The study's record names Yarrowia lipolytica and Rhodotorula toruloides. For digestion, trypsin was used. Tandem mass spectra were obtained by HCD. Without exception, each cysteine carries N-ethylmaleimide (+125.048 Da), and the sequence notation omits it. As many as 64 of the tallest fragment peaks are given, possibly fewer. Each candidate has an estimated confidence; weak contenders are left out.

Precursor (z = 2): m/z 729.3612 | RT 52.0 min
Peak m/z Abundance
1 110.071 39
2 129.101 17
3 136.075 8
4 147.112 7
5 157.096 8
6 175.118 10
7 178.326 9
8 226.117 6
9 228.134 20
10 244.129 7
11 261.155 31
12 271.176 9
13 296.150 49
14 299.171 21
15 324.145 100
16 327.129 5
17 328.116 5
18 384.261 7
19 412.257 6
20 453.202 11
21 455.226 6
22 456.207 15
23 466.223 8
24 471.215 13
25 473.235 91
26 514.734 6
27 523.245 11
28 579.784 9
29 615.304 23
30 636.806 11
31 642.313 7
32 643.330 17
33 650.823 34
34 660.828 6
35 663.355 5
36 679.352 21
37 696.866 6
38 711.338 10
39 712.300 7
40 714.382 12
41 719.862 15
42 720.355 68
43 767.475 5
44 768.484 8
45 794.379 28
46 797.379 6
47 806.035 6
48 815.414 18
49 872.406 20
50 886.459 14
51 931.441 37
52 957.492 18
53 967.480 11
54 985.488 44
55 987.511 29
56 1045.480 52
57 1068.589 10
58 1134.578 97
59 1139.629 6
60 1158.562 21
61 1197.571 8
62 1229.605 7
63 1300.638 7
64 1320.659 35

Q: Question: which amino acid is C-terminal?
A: Lysine (K)

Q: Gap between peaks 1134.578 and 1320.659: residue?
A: Spacing 186.081 -> tryptophan (W), residue mass 186.079.

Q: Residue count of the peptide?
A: Length: 13 residues.

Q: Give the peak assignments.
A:
m/z 147.112: y1 +K
m/z 261.155: y2 +N
m/z 473.235: y4 +PD
m/z 714.382: y7 +AGL
m/z 815.414: y8 +T
m/z 886.459: y9 +A
m/z 987.511: y10 +T
m/z 1134.578: y11 +F
m/z 1320.659: y12 +W
m/z 660.828: y12^2
m/z 324.145: b2 +HW
m/z 471.215: b3 +F
m/z 872.406: b8
m/z 985.488: b9 +L
m/z 1197.571: b11 +PD
m/z 129.101: y1-18
m/z 244.129: y2-17
m/z 455.226: y4-18
m/z 456.207: y4-17
m/z 453.202: b3-18
m/z 797.379: b7-18
m/z 967.480: b9-18
m/z 296.150: a2
m/z 957.492: a9
m/z 720.355: prec-18^2
m/z 327.129: internal-PDN
m/z 110.071: immonium H

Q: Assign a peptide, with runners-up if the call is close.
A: HWFTATAGLPDNK (confident, 99%)

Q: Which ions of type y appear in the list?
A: y1, y2, y4, y7, y8, y9, y10, y11 and y12.

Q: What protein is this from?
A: BY PROTMAP: gi|472587753|gb|EMS25249.1| pre-mRNA-splicing factor RBM22/SLT11 [Rhodosporidium toruloides NP11] gi|647398813|emb|CDR43047.1| RHTO0S07e07272g1_1 [Rhodosporidium toruloides] (FGENESH: predicted gene_7.233, A0A0K3CHA3, Rhodotorula toruloides), residues 245 to 257 (other genes whose proteins hold it: 1).

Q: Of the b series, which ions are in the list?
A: b2, b3, b8, b9 and b11.